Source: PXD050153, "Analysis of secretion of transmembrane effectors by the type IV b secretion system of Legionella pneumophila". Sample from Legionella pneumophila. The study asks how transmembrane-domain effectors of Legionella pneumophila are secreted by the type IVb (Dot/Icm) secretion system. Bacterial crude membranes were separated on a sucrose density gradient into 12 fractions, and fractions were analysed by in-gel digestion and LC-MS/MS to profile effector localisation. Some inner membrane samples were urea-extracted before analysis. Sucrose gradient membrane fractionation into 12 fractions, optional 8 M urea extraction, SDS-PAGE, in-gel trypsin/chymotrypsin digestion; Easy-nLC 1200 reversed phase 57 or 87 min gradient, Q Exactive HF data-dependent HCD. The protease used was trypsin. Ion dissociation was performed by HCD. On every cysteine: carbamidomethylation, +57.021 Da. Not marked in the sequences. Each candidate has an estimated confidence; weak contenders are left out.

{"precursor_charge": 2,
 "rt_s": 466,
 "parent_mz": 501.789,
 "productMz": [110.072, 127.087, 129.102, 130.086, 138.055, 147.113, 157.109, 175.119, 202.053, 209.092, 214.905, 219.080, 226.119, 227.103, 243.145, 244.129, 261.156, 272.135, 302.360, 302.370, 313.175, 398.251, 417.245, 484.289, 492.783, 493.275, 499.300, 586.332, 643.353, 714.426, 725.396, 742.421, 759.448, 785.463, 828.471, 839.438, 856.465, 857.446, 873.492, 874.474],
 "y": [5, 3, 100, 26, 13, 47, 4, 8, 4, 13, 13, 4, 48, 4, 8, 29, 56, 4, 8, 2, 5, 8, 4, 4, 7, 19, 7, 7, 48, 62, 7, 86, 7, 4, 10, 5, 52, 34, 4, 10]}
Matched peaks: y1-H2O 129.102; y1-NH3 130.086; y1 147.113; y2-H2O 243.145; y2-NH3 244.129; y2 261.156; b6-H2O²⁺ 313.175; b3 398.251; y4 417.245; parent-H2O²⁺ 492.783; parent-NH3²⁺ 493.275; b4 499.300; b5 586.332; b6 643.353; a7 714.426; b7-NH3 725.396; b7 742.421; a8 828.471; b8-NH3 839.438; b8 856.465
First choice: RLQTSGVNK
Confidence: 99%
Mods: none; Calculated mass: 1001.5618 Da; Matched intensity: 75%; Measured neutral mass: 1001.563 Da; Order not fixed by the main ion series: R1-Q3